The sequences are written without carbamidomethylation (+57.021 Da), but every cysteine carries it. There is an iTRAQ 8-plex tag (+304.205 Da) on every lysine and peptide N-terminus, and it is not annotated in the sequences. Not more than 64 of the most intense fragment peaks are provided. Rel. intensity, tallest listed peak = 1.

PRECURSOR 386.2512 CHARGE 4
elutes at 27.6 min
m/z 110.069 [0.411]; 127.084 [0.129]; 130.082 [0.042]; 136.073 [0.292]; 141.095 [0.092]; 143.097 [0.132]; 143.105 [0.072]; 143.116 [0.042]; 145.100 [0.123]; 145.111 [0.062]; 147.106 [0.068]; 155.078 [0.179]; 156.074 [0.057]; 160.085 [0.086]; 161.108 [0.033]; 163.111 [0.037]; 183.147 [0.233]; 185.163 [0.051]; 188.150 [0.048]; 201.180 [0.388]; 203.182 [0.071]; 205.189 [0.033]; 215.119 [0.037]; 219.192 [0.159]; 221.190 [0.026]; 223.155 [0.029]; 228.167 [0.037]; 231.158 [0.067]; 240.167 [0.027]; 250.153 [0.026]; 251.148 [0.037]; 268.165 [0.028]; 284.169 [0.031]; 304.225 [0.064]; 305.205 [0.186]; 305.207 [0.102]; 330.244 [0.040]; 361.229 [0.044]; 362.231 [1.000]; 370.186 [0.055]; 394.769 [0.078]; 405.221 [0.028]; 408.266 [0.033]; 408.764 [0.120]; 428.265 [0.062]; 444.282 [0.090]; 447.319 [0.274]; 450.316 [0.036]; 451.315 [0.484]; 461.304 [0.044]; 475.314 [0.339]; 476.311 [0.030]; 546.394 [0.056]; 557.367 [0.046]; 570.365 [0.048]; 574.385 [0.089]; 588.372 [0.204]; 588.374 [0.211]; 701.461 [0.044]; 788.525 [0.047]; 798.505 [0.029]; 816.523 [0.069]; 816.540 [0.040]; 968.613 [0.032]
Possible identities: {"GLVLGPIHK": "very strong, 99%"}
Mods: only the fixed ones
Monoisotopic mass: 1540.9915 Da
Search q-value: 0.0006
Species: Mus musculus
Order taken from the database: none
Interpreted peaks:
  451.315 y1
  588.374 y2
  701.461 y3
  798.505 y4
  428.265 y5^2
  968.613 y6
  362.231 b1
  475.314 b2
  574.385 b3
  570.365 y2-H2O
  447.319 a2
  546.394 a3
  127.084 GP-CO internal
  155.078 GP internal
  223.155 IH-CO internal
  251.148 IH internal
  268.165 LGP internal
  405.221 GPIH internal
  110.069 imm H

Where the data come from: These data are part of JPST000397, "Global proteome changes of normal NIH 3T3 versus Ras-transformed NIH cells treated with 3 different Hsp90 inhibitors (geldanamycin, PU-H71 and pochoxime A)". The material is from Mus musculus. The sample: material: cultured fibroblast cells; time: 24 h treatment; medium: DMEM with 10% fetal bovine serum; mixed in run: normal NIH-3T3 and Ras-transformed NIH-3T3 cells treated with vehicle (DMSO), geldanamycin, PU-H71 or pochoxime A. Proteins were subjected to digestion with trypsin. Instrument | TripleTOF 5600.